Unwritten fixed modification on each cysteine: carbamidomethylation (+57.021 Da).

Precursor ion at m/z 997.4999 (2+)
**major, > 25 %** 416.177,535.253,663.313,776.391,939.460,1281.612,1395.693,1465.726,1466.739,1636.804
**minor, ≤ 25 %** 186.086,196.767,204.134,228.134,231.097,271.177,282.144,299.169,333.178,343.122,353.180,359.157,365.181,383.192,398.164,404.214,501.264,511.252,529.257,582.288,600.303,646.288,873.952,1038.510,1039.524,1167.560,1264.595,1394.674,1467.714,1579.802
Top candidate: TEQGIALNEVYLQMAEGK [secure]
Mods: none
Calculated monoisotopic mass: 1992.9826 Da
Matched intensity: 68%
Cleavages seen: 15 of 17
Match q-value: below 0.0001
Order taken from the database: T1-E2, G17-K18
Annotated peaks: [(186.086, "internal-QG"), (204.134, "y(2)"), (228.134, "internal-LN"), (231.097, "b(2)"), (299.169, "internal-QGI"), (333.178, "y(3)"), (359.157, "b(3)"), (398.164, "b(4)-H2O"), (404.214, "y(4)"), (416.177, "b(4)"), (501.264, "a(5)"), (511.252, "b(5)-H2O"), (529.257, "b(5)"), (535.253, "y(5)"), (582.288, "b(6)-H2O"), (600.303, "b(6)"), (646.288, "y(6)-NH3"), (663.313, "y(6)"), (776.391, "y(7)"), (873.952, "y(16)-NH3 2+"), (939.460, "y(8)"), (1038.510, "y(9)"), (1167.560, "y(10)"), (1264.595, "y(11)-NH3"), (1281.612, "y(11)"), (1394.674, "y(12)"), (1465.726, "y(13)")]

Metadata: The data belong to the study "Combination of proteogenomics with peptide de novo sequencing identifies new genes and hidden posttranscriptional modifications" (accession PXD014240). The sample under study is from Sordaria macrospora. Experimental condition: strain: R19027 (wild type); genotype: wild type; genome: PRJNA391581; material: mycelium; time: 7 days; medium: BMM liquid medium; method: trypsin digestion, pH 8. Cleavage enzyme: trypsin.